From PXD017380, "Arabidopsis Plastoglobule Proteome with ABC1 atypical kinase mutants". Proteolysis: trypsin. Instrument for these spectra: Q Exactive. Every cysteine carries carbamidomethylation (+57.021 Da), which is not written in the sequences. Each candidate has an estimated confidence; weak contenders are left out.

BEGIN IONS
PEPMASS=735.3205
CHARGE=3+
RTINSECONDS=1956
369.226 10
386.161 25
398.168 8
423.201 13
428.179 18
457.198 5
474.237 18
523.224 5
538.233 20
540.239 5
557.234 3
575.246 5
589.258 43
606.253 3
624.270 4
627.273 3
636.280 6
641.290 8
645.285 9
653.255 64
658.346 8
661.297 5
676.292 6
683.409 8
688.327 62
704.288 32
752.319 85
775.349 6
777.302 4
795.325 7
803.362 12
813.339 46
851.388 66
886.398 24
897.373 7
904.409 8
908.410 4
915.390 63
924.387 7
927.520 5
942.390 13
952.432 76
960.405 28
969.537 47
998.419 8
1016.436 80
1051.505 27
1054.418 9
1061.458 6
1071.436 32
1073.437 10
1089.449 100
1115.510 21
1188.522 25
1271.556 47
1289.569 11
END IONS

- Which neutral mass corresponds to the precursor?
  Computed: 2202.940 Da. Method: (m/z − 1.00728) × 3.

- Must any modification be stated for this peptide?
  Yes. To report: oxidation on M19.

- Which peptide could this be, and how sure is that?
  PSSNPGTGDFEVTYVDDTM(ox)R, probability 99%

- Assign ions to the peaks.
  y3 = 423.201, y4 = 538.233, y5 = 653.255, y6 = 752.319, y7 = 915.390, y8 = 1016.436, y9 = 1115.510, b4 = 386.161, b6 = 540.239, b7 = 641.290, b9 = 813.339, b10 = 960.405, b11 = 1089.449, b12 = 1188.522, b13 = 1289.569, y5-CH4SO = 589.258, y6-CH4SO = 688.327, y7-CH4SO = 851.388, y7-H2O = 897.373, y8-CH4SO = 952.432, y8-H2O = 998.419, y9-CH4SO = 1051.505, b6-NH3 = 523.224, b7-NH3 = 624.270, b9-H2O = 795.325, b10-H2O = 942.390, b11-H2O = 1071.436, b13-H2O = 1271.556, a11 = 1061.458, internal-PGTGD = 428.179, internal-PGTGDF = 575.246